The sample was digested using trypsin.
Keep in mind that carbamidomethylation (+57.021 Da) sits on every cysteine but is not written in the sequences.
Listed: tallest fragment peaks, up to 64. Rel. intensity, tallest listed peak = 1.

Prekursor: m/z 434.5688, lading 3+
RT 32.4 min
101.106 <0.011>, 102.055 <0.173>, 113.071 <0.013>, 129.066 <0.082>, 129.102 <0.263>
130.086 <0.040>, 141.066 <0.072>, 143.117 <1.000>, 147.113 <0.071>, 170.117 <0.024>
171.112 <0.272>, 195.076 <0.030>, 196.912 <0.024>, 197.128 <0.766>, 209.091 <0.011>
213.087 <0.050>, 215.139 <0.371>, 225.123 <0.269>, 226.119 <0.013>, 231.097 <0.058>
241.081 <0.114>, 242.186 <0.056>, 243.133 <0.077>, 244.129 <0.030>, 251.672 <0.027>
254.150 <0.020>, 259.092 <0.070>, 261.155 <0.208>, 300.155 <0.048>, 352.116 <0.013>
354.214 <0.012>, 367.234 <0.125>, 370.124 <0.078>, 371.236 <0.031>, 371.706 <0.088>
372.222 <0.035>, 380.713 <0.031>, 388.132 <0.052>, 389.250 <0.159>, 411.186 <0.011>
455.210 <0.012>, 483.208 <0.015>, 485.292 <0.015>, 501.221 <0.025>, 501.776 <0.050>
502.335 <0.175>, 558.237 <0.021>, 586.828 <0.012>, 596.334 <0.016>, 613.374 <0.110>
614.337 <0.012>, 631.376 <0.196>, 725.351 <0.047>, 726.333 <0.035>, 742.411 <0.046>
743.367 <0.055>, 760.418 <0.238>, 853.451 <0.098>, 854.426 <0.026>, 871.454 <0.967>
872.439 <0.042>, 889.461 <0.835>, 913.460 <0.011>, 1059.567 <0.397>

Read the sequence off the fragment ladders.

In neutral form, the 3+ precursor at m/z 434.5688 has a mass of 1300.685 Da.

Start at 19.018 (water plus a proton) and follow the y series from the C-terminus:
y1 147.113: +128.095 = K
y2 261.155: +114.042 = N
y3 389.250: +128.095 = K
y4 502.335: +113.085 = L/I
y5 631.376: +129.041 = E
y6 760.418: +129.042 = E
y7 889.461: +129.043 = E
y9 1059.567: +170.106 = possibly A + V, or G + L/I
Gap from the last y ion to MH+: 242.12 = possibly E + L/I, or K + N

The b-ion series, read from the N-terminus, with a start of 1.007 (one proton):
b2 243.133: +242.126 = possibly E + L/I, or K + N
b3 300.155: +57.022 = G

From b 300.155, y 889.461 and the neutral mass: 113.08 = L/I

From these steps alone: <gap 242.126>GLEEELKNK. Each L may be isoleucine.

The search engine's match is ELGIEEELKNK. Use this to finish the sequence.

- EL: calculated 242.127, observed 242.126
Whole peptide: calculated 1300.687 Da, measured 1300.685.

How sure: 0.99
Fragment matches: 101.106 imm(K), 102.055 a1, 129.102 y1-18, 130.086 y1-17, 143.117 internal LG-28, 147.113 y1, 171.112 internal LG, 215.139 a2, 225.123 b2-18, 231.097 internal EE-28, 241.081 internal EE-18, 242.186 internal LK, 243.133 b2, 244.129 y2-17, 251.672 y4^2, 259.092 internal EE, 261.155 y2, 300.155 b3, 370.124 internal EEE-18, 371.706 y6-18^2, 372.222 y3-17, 380.713 y6^2, 388.132 internal EEE, 389.250 y3, 501.221 internal IEEE, 501.776 y8^2, 502.335 y4, 586.828 y10^2, 631.376 y5, 742.411 y6-18, 760.418 y6, 871.454 y7-18, 872.439 y7-17, 889.461 y7, 1059.567 y9